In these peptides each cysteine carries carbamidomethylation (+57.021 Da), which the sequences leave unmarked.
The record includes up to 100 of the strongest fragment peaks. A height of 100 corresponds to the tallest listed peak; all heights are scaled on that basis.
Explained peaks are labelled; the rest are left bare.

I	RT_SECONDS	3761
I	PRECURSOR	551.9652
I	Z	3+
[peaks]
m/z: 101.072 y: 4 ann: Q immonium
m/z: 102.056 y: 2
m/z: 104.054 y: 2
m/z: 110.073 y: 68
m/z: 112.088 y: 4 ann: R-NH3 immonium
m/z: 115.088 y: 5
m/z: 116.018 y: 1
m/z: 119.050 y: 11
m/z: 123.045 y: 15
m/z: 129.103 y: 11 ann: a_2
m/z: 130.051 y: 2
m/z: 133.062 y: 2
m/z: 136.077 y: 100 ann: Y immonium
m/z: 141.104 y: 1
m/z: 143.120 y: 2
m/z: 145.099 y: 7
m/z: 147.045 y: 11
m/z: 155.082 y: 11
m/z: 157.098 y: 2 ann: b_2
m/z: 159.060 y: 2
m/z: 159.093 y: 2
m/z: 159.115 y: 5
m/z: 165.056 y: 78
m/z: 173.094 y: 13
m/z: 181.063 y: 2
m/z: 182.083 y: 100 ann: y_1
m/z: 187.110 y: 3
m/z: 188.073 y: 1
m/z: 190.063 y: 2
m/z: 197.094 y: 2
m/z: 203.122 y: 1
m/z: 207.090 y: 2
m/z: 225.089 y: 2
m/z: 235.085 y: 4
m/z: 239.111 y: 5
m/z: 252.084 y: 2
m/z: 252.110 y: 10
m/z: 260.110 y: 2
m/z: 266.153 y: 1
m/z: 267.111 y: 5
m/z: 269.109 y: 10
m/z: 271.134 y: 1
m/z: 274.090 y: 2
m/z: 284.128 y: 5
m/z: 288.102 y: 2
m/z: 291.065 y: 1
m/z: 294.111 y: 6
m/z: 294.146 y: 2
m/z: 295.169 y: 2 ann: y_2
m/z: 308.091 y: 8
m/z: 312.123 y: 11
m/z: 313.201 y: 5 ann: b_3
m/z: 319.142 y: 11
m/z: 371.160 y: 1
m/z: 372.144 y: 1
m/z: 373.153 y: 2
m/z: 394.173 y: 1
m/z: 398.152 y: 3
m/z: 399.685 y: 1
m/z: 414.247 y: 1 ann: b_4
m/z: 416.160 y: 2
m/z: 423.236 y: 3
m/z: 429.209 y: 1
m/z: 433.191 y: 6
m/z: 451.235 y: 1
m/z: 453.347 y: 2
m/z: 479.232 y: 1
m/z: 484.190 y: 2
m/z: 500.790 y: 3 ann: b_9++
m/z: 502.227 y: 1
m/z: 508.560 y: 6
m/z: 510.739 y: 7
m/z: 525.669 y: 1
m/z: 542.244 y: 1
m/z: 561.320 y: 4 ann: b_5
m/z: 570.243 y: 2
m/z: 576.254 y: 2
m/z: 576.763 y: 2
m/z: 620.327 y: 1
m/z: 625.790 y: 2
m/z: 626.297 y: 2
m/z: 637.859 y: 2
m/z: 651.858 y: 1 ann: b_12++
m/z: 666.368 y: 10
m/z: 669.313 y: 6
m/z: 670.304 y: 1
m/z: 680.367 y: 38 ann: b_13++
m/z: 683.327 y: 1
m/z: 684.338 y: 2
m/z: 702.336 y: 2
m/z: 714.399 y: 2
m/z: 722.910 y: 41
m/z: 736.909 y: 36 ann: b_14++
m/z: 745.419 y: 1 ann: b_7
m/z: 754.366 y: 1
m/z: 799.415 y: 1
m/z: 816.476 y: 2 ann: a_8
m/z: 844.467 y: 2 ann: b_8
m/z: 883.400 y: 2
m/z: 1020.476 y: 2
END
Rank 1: GVRTFPSVRQSSGLY [firm, 99%]
Calculated monoisotopic mass: 1652.8635 Da; Precursor mass error: +6.2 ppm; Matched intensity: 40%; Bonds covered: 10 of 14; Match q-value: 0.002; Specificity: one end was not made by the enzyme; Residues the ladder does not order: G1-V2, P6-S7, Q10-S12

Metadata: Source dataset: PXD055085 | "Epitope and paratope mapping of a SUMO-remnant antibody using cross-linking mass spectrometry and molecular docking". Organism: Oryctolagus sp. 'Rabbit_OD'. Sample details: material: purified SUMO-remnant antibody; treatment: cross-linked with NQTGG peptide (DSS). Digested with chymotrypsin.